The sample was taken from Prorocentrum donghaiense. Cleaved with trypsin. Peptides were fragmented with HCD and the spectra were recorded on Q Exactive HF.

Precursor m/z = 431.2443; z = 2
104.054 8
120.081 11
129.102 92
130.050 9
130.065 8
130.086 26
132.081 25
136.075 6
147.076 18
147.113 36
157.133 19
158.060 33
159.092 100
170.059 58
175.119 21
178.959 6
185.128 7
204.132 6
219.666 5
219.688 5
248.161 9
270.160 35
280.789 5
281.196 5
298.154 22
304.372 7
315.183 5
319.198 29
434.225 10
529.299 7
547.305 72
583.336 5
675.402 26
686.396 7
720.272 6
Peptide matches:
1. WKLDATK - 99%
Formula: C40H64N10O11 | Calculated monoisotopic mass: 860.4756 Da | Mass error: -1.8 ppm | Explained intensity: 58% | Cleavages seen: 6 of 6 | Stretches of unproven order: none
Identified fragments: y1 (147.113); y2 (248.161); y3 (319.198); y4 (434.225); y5 (547.305); y6 (675.402); b2 (315.183); y1-H2O (129.102); y1-NH3 (130.086); y5-H2O (529.299); b2-NH3 (298.154); immonium W (159.092)